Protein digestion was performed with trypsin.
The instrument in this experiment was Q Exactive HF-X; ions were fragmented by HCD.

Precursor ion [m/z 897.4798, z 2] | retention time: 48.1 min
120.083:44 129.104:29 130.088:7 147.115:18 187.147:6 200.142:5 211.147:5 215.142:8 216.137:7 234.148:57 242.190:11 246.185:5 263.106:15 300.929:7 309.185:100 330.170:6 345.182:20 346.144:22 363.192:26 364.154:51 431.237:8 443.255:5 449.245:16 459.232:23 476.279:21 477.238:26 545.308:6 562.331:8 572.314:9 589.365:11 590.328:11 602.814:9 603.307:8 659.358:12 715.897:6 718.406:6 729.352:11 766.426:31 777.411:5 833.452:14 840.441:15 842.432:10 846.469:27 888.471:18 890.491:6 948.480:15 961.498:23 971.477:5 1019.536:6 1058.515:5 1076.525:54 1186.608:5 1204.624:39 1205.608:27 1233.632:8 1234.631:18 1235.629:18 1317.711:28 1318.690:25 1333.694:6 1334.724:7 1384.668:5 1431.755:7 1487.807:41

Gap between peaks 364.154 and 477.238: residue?
gap=113.084; residue=leucine or isoleucine (L/I); residue mass=113.084

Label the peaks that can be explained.
y1 +K at 147.115, y2 +S at 234.148, y3 +E at 363.192, y4 +I at 476.279, y5 +I at 589.365, y6 +E at 718.406, y8 +GA at 846.469, y9 +N(deam) at 961.498, y11 +KD at 1204.624, y11 2+ at 602.814, y12 +L at 1317.711, y12 2+ at 659.358, y13 2+ +I at 715.897, y14 2+ +T at 766.426, b2 +FD at 263.106, b3 +T at 364.154, b4 +I at 477.238, b5 +L at 590.328, b7 +KD at 833.452, b8 +N(deam) at 948.480, b13 at 1431.755, y1-H2O at 129.104, y1-NH3 at 130.088, y2-H2O at 216.137, y3-H2O at 345.182, y11-H2O at 1186.608, b3-H2O at 346.144, b4-H2O at 459.232, b5-H2O at 572.314, a4 at 449.245, a5 at 562.331, p-H2O 2+ at 888.471, internal TI-CO at 187.147, internal TI at 215.142, internal LK at 242.190, internal DTI at 330.170, internal DTIL at 443.255, imm F at 120.083

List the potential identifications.
FDTILKDN(deam)GAEIIESK
Probability: 99%
Competing matches: none

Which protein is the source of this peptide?
Small ribosomal subunit protein bS6 (rpsF, A0AAW9K7K6, Carnobacterium maltaromaticum), residues 29 to 44.

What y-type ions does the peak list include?
y1, y2, y3, y4, y5, y6, y8, y9, y11, y12, y13 and y14.

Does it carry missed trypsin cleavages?
The sequence shows 1: after K6.

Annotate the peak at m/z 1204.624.
The ion y11 accounts for m/z 1204.624: the last 11 residues (KDNGAEIIESK), charge 1+.